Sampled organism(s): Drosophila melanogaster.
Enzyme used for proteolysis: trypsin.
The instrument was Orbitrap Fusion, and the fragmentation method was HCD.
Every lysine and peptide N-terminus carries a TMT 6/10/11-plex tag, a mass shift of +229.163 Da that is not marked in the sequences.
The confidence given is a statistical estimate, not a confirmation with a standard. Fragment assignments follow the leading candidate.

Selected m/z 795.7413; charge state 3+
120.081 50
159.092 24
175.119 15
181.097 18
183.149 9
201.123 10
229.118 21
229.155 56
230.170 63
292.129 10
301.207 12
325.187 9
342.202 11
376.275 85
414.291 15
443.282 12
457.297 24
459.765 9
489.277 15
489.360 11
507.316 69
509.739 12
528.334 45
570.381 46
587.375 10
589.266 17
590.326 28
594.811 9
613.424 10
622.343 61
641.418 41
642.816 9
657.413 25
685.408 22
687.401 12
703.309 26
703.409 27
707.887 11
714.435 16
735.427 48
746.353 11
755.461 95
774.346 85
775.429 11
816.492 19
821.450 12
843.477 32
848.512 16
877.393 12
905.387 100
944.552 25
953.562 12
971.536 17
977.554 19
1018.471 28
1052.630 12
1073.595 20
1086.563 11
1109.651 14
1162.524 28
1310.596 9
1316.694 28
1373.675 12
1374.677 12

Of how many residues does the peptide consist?
Peptide length = 17 residues.

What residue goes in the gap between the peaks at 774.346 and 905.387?
The gap comes to 131.041. The residue that fits is methionine (M), residue mass 131.040.

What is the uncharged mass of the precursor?
The expression (m/z − 1.00728) × 3 evaluates to 2384.202 Da.

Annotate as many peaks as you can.
120.081 is imm F, 230.170 is cleaved tag, 292.129 is internal-SGF, 342.202 is internal-VEI, 376.275 is y1, 489.277 is y6++, 507.316 is y2, 589.266 is b3, 622.343 is y3, 703.309 is b4, 735.427 is y4, 746.353 is a5, 774.346 is b5, 848.512 is y5, 877.393 is a6, 905.387 is b6, 977.554 is y6, 1018.471 is b7, 1162.524 is b9

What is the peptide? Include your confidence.
EDDNAMISGFVEIIDMK
Conf.: almost certain

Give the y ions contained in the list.
y1, y2, y3, y4, y5 and y6.